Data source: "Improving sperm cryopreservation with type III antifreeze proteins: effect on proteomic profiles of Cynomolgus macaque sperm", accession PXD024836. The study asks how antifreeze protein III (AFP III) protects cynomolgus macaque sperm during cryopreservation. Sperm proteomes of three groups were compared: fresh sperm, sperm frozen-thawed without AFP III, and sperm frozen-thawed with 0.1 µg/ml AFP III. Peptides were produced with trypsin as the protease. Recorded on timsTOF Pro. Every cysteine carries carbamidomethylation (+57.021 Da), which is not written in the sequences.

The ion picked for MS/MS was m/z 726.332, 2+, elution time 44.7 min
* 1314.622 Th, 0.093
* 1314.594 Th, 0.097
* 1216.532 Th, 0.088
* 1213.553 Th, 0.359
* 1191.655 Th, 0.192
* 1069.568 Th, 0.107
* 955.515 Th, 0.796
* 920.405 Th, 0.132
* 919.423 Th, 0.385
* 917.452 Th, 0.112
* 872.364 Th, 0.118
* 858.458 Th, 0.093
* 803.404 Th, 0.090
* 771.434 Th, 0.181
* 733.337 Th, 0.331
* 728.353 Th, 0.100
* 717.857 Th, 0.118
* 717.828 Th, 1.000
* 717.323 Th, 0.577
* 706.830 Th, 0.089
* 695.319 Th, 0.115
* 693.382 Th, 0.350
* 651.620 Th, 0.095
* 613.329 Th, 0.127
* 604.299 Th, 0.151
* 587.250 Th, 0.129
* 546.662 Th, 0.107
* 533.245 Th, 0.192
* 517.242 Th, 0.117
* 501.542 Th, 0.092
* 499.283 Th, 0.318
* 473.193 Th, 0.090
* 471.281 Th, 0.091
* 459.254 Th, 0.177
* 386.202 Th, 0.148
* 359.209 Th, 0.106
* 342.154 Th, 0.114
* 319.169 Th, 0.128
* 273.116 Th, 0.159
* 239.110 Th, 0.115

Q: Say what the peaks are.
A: [(319.169, "y3 +GSR"), (604.299, "y6 +GLD"), (733.337, "y7 +E"), (919.423, "y8 +W"), (1213.553, "y10 +FF"), (1314.594, "y11 +T"), (239.110, "b2 +HT"), (533.245, "b4 +FF"), (717.323, "parent-H2O^2"), (717.828, "parent-NH3^2")]

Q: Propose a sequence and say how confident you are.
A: HTFFWEGLDGSR (99%)

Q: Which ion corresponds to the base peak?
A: It is parent-NH3^2 at m/z 717.828: the whole peptide after loss of ammonia.